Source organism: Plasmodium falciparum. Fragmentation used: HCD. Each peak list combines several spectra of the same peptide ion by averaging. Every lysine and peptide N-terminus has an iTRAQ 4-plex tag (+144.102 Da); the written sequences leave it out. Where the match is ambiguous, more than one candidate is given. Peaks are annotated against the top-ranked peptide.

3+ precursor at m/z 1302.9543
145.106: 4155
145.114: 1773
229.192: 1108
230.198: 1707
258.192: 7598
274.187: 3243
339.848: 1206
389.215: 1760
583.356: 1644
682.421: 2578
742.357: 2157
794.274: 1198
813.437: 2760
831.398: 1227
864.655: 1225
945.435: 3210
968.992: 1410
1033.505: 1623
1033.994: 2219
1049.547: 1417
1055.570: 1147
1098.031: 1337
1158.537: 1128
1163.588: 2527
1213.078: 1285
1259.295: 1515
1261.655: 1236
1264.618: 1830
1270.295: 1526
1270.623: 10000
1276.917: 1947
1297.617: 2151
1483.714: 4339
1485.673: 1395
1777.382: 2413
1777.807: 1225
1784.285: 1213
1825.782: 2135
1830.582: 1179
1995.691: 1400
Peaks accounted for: 145.106: cleaved tag, 230.198: a1, 258.192: b1, 274.187: y2, 389.215: y3, 583.356: b4, 682.421: b5, 742.357: y13++, 813.437: b12-H3PO4++, 831.398: y7, 945.435: y8, 968.992: b14++, 1033.505: b15++, 1033.994: b15++ isotope, 1098.031: b16++, 1158.537: y10, 1163.588: b18-H3PO4++, 1261.655: b20-H3PO4++, 1270.295: p-H3PO4+++, 1270.623: y21-NH3++, 1483.714: y13
Likeliest peptide: IPDLVT[Phospho]DENEKTNVEETQPVENVNNVNDDVR (confidence 50%) or IPDLVTDENEKT[Phospho]NVEETQPVENVNNVNDDVR (confidence 35%)
Same sequence; the site is what is uncertain.